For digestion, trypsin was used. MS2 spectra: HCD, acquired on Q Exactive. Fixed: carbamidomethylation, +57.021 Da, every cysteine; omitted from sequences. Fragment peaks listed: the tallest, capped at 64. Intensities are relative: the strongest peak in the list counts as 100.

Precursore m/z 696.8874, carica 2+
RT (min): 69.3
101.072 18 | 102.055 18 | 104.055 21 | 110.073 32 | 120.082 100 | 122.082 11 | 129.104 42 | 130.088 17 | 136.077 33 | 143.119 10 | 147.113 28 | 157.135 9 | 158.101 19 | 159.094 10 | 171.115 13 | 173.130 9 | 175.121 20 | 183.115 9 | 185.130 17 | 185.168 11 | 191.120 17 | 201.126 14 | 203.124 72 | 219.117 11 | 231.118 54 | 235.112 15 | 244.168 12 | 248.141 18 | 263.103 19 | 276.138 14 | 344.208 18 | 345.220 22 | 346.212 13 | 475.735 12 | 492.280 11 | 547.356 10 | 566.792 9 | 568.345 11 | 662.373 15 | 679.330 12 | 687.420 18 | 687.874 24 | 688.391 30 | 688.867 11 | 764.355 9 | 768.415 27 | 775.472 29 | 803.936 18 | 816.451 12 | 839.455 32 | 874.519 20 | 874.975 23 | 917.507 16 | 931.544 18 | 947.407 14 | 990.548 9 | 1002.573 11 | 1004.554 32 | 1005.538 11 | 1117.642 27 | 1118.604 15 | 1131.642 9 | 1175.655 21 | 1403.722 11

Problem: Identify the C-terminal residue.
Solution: Arginine [R].

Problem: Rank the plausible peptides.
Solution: QFLSTEAQSLLR [confident]

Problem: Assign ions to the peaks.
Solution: 101.072 is a1; 102.055 is immonium E; 120.082 is immonium F; 175.121 is y1; 248.141 is a2; 276.138 is b2; 344.208 is y6++; 687.420 is y6; 687.874 is p-H2O++; 816.451 is y7; 917.507 is y8; 1004.554 is y9; 1117.642 is y10

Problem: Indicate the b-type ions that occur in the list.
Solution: b2.

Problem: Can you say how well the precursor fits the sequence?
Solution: By calculation the m/z is 696.8777, which means an error of +13.9 ppm.